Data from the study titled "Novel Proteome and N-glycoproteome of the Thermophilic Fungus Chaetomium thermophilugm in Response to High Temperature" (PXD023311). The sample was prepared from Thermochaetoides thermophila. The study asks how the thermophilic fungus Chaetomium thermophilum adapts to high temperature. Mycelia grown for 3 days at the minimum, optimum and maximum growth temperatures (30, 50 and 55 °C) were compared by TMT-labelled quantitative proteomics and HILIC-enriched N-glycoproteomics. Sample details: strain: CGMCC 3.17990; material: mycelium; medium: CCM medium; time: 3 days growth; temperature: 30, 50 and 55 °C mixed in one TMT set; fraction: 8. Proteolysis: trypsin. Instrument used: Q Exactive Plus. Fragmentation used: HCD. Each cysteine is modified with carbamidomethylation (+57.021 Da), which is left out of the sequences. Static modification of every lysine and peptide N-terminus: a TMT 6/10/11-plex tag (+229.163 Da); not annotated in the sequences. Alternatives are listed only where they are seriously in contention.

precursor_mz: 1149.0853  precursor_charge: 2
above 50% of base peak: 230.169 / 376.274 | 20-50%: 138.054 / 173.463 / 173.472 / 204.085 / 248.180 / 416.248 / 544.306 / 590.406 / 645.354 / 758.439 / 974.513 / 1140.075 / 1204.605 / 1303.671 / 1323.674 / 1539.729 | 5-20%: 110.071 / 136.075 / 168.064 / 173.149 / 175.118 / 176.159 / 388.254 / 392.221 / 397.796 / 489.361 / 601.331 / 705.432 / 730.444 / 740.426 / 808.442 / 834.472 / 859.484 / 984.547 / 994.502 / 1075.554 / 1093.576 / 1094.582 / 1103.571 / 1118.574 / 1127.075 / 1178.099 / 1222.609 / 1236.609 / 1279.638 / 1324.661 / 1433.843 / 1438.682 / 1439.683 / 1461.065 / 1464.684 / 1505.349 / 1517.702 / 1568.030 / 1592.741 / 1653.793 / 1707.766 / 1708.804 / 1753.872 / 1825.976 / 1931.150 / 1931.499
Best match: WQTITDTEVCEDTIK
How sure: 0.99
PTMs: only the fixed ones
Chemical formula: C94[13C]8H163N21[15N]2O34S
Error: -4.4 ppm
Explained intensity: 64%
Backbone bonds with an ion: 14 of 14
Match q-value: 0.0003
Protein: 1-(5-phosphoribosyl)-5-[(5-phosphoribosylamino)methylideneamino] imidazole-4-carboxamide isomerase (CTHT_0024590, G0S5F2)
Residues: 157-171
Protein's organism: Chaetomium thermophilum
Precursor neutral mass: 2296.156 Da
Fragment assignments: 376.274 is y(1); 489.361 is y(2); 590.406 is y(3); 705.432 is y(4); 834.472 is y(5); 994.502 is y(6); 1093.576 is y(7); 1222.609 is y(8); 1323.674 is y(9); 1438.682 is y(10); 1539.729 is y(11); 1753.872 is y(13); 416.248 is b(1); 544.306 is b(2); 645.354 is b(3); 758.439 is b(4); 859.484 is b(5); 974.513 is b(6); 1075.554 is b(7); 1204.605 is b(8); 1303.671 is b(9); 1592.741 is b(11); 1707.766 is b(12); 740.426 is b(4)-H2O; 388.254 is a(1); 730.444 is a(4); 1140.075 is parent-H2O^2; 230.169 is tag ion; 1094.582 is y(7) 13C; 1439.683 is y(10) 13C